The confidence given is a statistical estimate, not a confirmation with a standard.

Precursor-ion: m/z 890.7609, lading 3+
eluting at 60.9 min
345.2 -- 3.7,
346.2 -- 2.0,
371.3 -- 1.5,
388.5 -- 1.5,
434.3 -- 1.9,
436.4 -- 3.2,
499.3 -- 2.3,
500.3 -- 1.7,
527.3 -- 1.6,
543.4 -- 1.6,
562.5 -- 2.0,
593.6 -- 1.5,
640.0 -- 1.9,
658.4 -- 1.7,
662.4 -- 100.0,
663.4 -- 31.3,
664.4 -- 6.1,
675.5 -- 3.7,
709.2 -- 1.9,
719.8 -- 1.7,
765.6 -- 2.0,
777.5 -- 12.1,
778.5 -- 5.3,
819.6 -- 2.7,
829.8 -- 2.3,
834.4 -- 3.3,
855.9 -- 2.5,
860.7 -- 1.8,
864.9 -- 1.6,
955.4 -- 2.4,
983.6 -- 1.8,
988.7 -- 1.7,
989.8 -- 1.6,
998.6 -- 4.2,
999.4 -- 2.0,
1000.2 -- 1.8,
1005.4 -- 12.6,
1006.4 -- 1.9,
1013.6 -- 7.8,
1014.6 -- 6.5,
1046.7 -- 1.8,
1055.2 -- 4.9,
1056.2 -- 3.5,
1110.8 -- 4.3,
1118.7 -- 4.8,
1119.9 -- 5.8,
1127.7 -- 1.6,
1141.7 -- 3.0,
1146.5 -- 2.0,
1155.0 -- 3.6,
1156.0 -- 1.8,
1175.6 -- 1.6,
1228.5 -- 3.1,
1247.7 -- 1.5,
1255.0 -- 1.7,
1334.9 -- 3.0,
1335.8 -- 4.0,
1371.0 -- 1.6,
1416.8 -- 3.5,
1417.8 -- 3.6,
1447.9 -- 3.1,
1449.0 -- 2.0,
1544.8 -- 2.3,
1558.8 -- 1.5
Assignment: [+57.0215]-GTFAQLSELHC[+57.0215]DKLHVDPENFR - 0.65
Observed mass: 2669.261 Da
Matched peaks: [(434.3, "b4"), (436.4, "y3"), (562.5, "b5"), (662.4, "y5"), (663.4, "y5 13C"), (675.5, "b6"), (765.6, "y12^2"), (777.5, "y6"), (778.5, "y6 13C"), (998.6, "y16^2"), (1005.4, "b17^2"), (1013.6, "y8"), (1055.2, "y17^2"), (1141.7, "b10"), (1155.0, "y19^2"), (1416.8, "b12"), (1417.8, "b12 13C"), (1544.8, "b13")]

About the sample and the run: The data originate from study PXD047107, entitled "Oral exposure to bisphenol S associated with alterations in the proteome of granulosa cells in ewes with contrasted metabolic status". The sample was taken from Ovis aries. Sample details: strain: Ile-de-France; material: granulosa cells from preovulatory follicles; fraction: gel band 4. Digest: trypsin. Recorded on LTQ Orbitrap Velos. Fragment masses are of low resolution, good to about 0.5 m/z.